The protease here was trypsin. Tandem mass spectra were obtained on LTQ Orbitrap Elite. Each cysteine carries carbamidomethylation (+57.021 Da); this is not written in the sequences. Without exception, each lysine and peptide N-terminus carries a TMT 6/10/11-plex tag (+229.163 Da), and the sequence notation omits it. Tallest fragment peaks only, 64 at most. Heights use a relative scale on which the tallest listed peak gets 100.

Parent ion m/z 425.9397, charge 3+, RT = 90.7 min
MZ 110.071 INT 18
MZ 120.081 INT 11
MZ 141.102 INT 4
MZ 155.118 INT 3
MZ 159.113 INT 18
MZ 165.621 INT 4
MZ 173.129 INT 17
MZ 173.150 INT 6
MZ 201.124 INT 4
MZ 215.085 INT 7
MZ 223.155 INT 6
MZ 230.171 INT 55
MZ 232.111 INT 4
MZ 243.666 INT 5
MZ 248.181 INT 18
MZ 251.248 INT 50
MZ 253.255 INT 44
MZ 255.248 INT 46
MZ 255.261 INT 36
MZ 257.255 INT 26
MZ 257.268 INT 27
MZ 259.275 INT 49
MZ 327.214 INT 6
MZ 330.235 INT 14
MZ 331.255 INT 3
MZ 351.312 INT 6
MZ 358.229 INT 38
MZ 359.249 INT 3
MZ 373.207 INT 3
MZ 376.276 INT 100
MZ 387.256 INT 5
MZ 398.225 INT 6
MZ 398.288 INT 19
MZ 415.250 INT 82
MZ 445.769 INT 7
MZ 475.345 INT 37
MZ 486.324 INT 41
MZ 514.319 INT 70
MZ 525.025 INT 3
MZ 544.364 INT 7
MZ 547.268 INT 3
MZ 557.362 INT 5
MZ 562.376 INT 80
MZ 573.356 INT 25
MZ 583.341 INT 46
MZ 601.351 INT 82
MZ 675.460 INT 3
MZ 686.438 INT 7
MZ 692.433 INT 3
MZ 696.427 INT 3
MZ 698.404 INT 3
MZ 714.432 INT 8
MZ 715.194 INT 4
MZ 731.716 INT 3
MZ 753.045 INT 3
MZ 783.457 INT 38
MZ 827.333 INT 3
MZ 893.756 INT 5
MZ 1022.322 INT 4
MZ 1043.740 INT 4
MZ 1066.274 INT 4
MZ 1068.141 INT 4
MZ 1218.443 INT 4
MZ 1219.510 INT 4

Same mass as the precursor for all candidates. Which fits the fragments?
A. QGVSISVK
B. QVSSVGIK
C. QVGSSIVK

A fits best.

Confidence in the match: 0.99
Fragment annotation: 376.276 = y1+ | 415.250 = b2+ | 601.351 = b4+ | 562.376 = y3+ | 514.319 = b3+ | 230.171 = tag ion | 583.341 = b4-H2O+ | 486.324 = a3+ | 783.457 = b6-H2O+ | 358.229 = b1+ | 475.345 = y2+ | 573.356 = a4+ | 173.129 = int(SI-CO) | 330.235 = a1+ | 714.432 = b5+ | 544.364 = y3-H2O+ | 686.438 = a5+ | 398.225 = b2-NH3+ | 387.256 = a2+ | 201.124 = int(SI) | 675.460 = y4+ | 359.249 = y1-NH3+ | 696.427 = b5-H2O+